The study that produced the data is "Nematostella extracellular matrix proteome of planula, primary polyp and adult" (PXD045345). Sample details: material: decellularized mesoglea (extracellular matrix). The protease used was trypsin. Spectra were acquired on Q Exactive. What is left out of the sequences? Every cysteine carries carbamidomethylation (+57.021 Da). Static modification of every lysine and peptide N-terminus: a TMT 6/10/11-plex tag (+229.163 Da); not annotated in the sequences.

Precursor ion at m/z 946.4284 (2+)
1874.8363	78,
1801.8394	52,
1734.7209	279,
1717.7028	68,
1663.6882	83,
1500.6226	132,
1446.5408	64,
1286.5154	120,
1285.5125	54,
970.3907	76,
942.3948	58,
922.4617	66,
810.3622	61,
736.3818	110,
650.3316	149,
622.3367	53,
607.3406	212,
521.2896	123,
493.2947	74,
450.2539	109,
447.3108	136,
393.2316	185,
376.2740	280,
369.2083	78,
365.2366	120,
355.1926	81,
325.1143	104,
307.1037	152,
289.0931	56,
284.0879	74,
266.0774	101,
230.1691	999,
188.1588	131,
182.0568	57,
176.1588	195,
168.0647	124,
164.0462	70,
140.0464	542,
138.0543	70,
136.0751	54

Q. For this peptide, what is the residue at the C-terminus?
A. Lysine (K)

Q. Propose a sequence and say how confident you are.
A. YGAECCWECAK
Estimated probability: 99%
Alternatives: -

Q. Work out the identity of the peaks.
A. y1 at 376.2740, y2 at 447.3108, y3 at 607.3406, y4 at 736.3818, y5 at 922.4617, b1 at 393.2316, b2 at 450.2539, b3 at 521.2896, b4 at 650.3316, b5 at 810.3622, b6 at 970.3907, b8 at 1285.5125, a1 at 365.2366, a3 at 493.2947, a4 at 622.3367, a6 at 942.3948, immonium Y at 136.0751, intact tag at 230.1691

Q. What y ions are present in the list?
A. y1, y2, y3, y4 and y5.

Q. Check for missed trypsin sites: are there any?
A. Count: 0.

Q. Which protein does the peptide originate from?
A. Uncharacterized protein (NEMVEDRAFT_v1g19149, A7SS57), residues 6 to 16.